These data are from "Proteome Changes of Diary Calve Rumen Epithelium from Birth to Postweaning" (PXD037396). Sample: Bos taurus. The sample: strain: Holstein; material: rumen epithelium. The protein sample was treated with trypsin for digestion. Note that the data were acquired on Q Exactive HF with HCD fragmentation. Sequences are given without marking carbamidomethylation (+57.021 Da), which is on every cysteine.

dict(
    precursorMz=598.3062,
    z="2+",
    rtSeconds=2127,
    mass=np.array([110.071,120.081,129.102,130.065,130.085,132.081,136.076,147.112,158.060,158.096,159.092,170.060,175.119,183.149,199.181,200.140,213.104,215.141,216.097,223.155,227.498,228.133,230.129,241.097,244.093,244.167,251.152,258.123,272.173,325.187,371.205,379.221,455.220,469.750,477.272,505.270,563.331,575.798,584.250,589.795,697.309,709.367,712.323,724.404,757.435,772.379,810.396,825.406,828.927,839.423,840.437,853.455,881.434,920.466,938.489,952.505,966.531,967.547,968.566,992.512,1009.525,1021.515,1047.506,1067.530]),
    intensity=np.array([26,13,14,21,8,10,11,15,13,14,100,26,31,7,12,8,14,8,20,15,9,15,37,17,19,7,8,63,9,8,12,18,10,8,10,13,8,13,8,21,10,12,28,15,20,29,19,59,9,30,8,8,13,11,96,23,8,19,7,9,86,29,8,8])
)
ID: WALLQEQGTK with a sodium ion in place of a proton (+21.982 Da); the site is not settled (confidence 90%)
Source protein: Keratin, type II cytoskeletal 5 (KRT5, Q5XQN5)
Organism: Bos taurus
Interpreted peaks: y1-H2O 129.10 | y1-NH3 130.09 | y1 147.11 | Imm-W 159.09 | a2 230.13 | b2 258.12 | b3 371.21 | y8++ 469.75 | y9++ 505.27 | prec-NH3++ 589.80 | y6 712.32 | y7 825.41 | y8 938.49 | y9 1009.53